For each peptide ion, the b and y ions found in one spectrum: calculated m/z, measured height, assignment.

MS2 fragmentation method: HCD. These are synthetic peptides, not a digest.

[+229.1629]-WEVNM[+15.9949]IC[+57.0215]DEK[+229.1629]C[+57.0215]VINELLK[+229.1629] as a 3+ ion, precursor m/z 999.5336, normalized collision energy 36
376.276 -- 100 y1
416.250 -- 41 b1
489.360 -- 41 y2
545.292 -- 73 b2
602.444 -- 32 y3
644.361 -- 36 b3
731.486 -- 14 y4
758.403 -- 32 b4
787.989 -- 27 y9^2+
845.529 -- 50 y5
852.510 -- 77 y10^2+
890.444 -- 9 b10^2+
905.439 -- 9 b5
910.024 -- 9 y11^2+
958.613 -- 32 y6
970.459 -- 9 b11^2+
990.039 -- 18 y12^2+
1018.523 -- 9 b6
1019.994 -- 9 b12^2+
1046.581 -- 14 y13^2+
1057.682 -- 14 y7
1076.536 -- 9 b13^2+
1133.557 -- 5 b14^2+
1177.120 -- 5 y15^2+
1198.078 -- 5 b15^2+
1217.713 -- 18 y8
1226.654 -- 5 y16^2+
1293.581 -- 9 b8

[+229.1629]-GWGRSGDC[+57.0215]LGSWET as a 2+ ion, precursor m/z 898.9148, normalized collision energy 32
120.066 -- 2 y1
249.108 -- 3 y2
287.192 -- 10 b1
435.187 -- 4 y3
473.241 -- 49 b7^2+
530.292 -- 2 b3
553.256 -- 8 b8^2+
609.798 -- 9 b9^2+
638.309 -- 13 b10^2+
681.825 -- 34 b11^2+
686.394 -- 3 b4
773.426 -- 1 b5
774.864 -- 33 b12^2+
839.386 -- 100 b13^2+
852.356 -- 6 y7
945.474 -- 23 b7
1218.589 -- 2 b9
1275.610 -- 3 b10
1324.559 -- 2 y12
1362.642 -- 5 b11
1548.722 -- 1 b12

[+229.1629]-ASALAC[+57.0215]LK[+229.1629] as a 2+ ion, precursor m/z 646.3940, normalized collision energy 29
301.207 -- 84 b1
376.276 -- 74 y1
388.239 -- 42 b2
459.276 -- 71 b3
489.360 -- 31 y2
572.361 -- 84 b4
643.398 -- 81 b5
649.390 -- 82 y3
720.428 -- 100 y4
803.428 -- 41 b6
833.512 -- 61 y5
904.549 -- 33 y6
916.512 -- 40 b7
991.581 -- 87 y7

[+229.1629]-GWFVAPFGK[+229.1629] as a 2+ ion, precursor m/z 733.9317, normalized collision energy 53
287.192 -- 100 b1
376.276 -- 11 y1
433.297 -- 22 y2
473.271 -- 88 b2
580.366 -- 10 y3
620.339 -- 57 b3
677.418 -- 15 y4
719.408 -- 11 b4
748.456 -- 5 y5
790.445 -- 3 b5

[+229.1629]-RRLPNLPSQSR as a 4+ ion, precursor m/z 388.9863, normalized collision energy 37
175.119 -- 26 y1
251.508 -- 3 b4^3+
262.151 -- 19 y2
271.690 -- 6 b2^2+
287.651 -- 4 y5^2+
289.522 -- 32 b5^3+
328.232 -- 1 b3^2+
359.568 -- 1 b7^3+
376.758 -- 11 b4^2+
386.271 -- 4 b1
390.210 -- 15 y3
433.780 -- 100 b5^2+
477.242 -- 62 y4
490.322 -- 7 b6^2+
538.848 -- 1 b7^2+
542.372 -- 1 b2
574.294 -- 50 y5
582.364 -- 2 b8^2+
866.552 -- 3 b5

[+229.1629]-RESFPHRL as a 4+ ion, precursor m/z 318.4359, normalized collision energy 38
193.639 -- 56 b1^2+
213.135 -- 7 y3^2+
258.161 -- 67 b2^2+
261.661 -- 10 y4^2+
288.203 -- 45 y2
301.677 -- 100 b3^2+
375.211 -- 13 b4^2+
386.271 -- 5 b1
423.737 -- 4 b5^2+
425.262 -- 96 y3
515.314 -- 4 b2
522.315 -- 38 y4
602.346 -- 16 b3

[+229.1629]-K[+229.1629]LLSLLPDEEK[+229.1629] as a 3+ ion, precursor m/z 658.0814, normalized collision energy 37
294.218 -- 5 b1^2+
350.760 -- 13 b2^2+
376.276 -- 18 y1
407.302 -- 26 b3^2+
423.724 -- 25 y5^2+
450.818 -- 91 b4^2+
480.266 -- 3 y6^2+
505.318 -- 15 y2
507.360 -- 100 b5^2+
563.902 -- 56 b6^2+
587.428 -- 5 b1
634.361 -- 29 y3
669.942 -- 6 b8^2+
700.512 -- 4 b2
734.463 -- 1 b9^2+
749.388 -- 21 y4
813.596 -- 5 b3
846.441 -- 89 y5
900.628 -- 12 b4
959.525 -- 8 y6
1013.712 -- 13 b5
1072.609 -- 2 y7
1126.796 -- 9 b6
1159.641 -- 4 y8
1272.725 -- 1 y9

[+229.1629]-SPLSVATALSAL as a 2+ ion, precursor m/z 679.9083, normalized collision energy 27
132.102 -- 10 y1
203.139 -- 20 y2
290.171 -- 40 y3
403.255 -- 20 y4
527.339 -- 20 b3
614.371 -- 30 b4
713.440 -- 50 b5
784.477 -- 80 b6
885.524 -- 50 b7
956.561 -- 100 b8
1069.646 -- 40 b9

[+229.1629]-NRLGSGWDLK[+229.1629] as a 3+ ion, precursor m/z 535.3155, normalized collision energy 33
250.661 -- 6 b2^2+
335.714 -- 3 b4^2+
344.213 -- 1 b1
376.276 -- 27 y1
379.230 -- 2 b5^2+
407.740 -- 4 b6^2+
489.360 -- 56 y2
500.780 -- 7 b7^2+
558.293 -- 100 b8^2+
604.387 -- 21 y3
614.835 -- 5 b9^2+
630.867 -- 1 y9^2+
790.466 -- 3 y4
847.488 -- 2 y5
991.541 -- 1 y7
1115.579 -- 2 b8